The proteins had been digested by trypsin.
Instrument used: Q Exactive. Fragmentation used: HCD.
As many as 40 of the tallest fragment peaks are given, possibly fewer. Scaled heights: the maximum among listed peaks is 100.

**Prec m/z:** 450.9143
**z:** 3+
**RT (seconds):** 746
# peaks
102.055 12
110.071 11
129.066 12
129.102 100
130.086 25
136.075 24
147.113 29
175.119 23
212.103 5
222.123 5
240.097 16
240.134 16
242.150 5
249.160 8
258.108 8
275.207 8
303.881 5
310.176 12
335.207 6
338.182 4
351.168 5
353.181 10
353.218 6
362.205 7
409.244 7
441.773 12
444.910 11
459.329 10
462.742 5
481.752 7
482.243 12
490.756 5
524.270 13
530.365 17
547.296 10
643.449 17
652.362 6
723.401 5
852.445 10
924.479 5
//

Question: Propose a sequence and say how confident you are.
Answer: EKIQEAKDVYK (99%)

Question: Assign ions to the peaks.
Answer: 147.113 [y1]; 310.176 [y2]; 409.244 [y3]; 524.270 [y4]; 652.362 [y5]; 723.401 [y6]; 362.205 [y6^2]; 852.445 [y7]; 490.756 [y8^2]; 547.296 [y9^2]; 129.102 [y1-18]; 130.086 [y1-17]; 481.752 [y8-18^2]; 482.243 [y8-17^2]; 240.134 [b2-18]; 353.218 [b3-18]; 924.479 [b8-18]; 462.742 [b8-18^2]; 102.055 [a1]; 444.910 [precursor-18^3]; 240.097 [internal-QE-18]; 242.150 [internal-IQ]; 258.108 [internal-QE]; 136.075 [imm(Y)]

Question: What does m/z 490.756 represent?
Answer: The signal at m/z 490.756 corresponds to y8^2, namely the last 8 residues (QEAKDVYK), charge 2+.

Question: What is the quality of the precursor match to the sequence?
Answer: Calculation gives m/z 450.9136, hence an error of +1.5 ppm.

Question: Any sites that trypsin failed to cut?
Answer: Missed after K2 and K7; count 2.

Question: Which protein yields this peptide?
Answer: Nicotinamide phosphoribosyltransferase (NAMPT, P43490), residues 78 to 88.